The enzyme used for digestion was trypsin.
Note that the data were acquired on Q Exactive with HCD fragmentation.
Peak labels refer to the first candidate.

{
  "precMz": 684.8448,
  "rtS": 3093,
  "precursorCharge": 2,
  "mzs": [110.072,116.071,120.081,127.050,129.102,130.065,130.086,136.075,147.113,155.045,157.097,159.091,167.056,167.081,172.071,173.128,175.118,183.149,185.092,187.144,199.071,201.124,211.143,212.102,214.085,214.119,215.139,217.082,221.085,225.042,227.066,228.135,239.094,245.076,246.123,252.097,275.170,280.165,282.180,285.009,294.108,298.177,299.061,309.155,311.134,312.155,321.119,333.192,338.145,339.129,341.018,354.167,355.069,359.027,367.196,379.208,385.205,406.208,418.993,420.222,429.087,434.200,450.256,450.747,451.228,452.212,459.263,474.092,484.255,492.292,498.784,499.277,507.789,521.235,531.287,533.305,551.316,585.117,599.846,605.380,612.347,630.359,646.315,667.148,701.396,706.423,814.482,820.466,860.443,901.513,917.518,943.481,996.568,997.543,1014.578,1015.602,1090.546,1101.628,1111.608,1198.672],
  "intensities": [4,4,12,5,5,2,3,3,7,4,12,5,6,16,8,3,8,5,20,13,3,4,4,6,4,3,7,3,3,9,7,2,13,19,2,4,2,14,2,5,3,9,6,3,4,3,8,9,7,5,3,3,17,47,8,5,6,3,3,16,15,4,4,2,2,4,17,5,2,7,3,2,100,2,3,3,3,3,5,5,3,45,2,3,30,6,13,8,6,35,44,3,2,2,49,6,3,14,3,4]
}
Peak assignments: 175.118: y1, 531.287: y4, 646.315: y5, 860.443: y7, 215.139: b2, 943.481: y8-CH4SO, 1090.546: y9-CH4SO, 187.144: a2, 120.081: imm(F)
Interpretation: TLFM(+15.99)TLDQLDR - 0.25 or none of these - 0.75